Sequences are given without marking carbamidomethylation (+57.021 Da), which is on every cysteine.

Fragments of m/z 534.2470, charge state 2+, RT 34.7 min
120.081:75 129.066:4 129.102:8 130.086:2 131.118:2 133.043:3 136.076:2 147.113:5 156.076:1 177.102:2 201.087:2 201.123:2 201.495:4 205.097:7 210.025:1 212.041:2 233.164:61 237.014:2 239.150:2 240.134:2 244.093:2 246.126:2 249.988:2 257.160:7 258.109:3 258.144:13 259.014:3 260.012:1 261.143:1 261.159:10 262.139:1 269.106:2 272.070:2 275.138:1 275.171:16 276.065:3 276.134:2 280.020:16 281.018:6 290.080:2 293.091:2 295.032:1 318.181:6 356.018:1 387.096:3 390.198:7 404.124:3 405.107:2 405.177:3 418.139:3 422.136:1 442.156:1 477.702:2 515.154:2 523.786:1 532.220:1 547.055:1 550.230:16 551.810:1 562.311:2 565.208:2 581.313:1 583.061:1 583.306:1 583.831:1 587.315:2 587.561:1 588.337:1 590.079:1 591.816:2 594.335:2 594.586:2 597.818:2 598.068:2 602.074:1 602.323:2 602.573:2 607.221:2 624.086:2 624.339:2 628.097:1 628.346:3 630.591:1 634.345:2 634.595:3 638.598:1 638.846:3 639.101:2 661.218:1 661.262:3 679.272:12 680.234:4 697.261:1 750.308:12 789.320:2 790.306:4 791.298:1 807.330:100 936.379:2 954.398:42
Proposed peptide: IFGAECDQK
Conf.: 99%
Could also be: nothing close
Monoisotopic mass: 1066.4753 Da
Precursor mass error: +3.8 ppm
Cleavages seen: 8 of 8
Protein: Kinesin-like protein KIF20B isoform X1 (LOC113499871, A0A7E5W7P1)
Precursor neutral mass: 1066.479 Da
Peak labels: [(120.081, "imm(F)"), (129.066, "int(GA)"), (129.102, "y1-18"), (130.086, "y1-17"), (133.043, "imm(C(cam))"), (147.113, "y1"), (177.102, "int(FG-28)"), (201.087, "int(AE)"), (205.097, "int(FG)"), (233.164, "a2"), (244.093, "int(DQ)"), (257.160, "y2-18"), (258.109, "int(GAE)"), (258.144, "y2-17"), (261.159, "b2"), (272.070, "int(EC-18)"), (275.171, "y2"), (276.065, "int(CD)"), (276.134, "int(FGA)"), (290.080, "int(EC)"), (318.181, "b3"), (387.096, "int(ECD-18)"), (390.198, "y3"), (404.124, "int(CDQ)"), (405.107, "int(ECD)"), (405.177, "int(FGAE)"), (418.139, "int(GAEC)"), (477.702, "y8^2"), (532.220, "y4-18"), (550.230, "y4"), (661.262, "y5-18"), (679.272, "y5"), (750.308, "y6"), (789.320, "y7-18"), (790.306, "y7-17"), (807.330, "y7"), (936.379, "y8-18"), (954.398, "y8")]

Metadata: The analysed material came from Trichoplusia ni. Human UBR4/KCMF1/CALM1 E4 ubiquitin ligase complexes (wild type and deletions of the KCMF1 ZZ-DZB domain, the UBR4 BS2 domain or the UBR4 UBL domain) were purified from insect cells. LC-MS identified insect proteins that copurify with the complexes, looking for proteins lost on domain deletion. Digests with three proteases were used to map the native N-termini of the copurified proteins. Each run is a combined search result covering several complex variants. Sample conditions: strain: High Five cells; material: purified recombinant human UBR4/KCMF1/CALM1 complex with copurified insect proteins; extract: HisTrap affinity and size-exclusion purification. Protein digestion was performed with trypsin. Mass spectrometer Orbitrap Exploris 480, fragmentation HCD.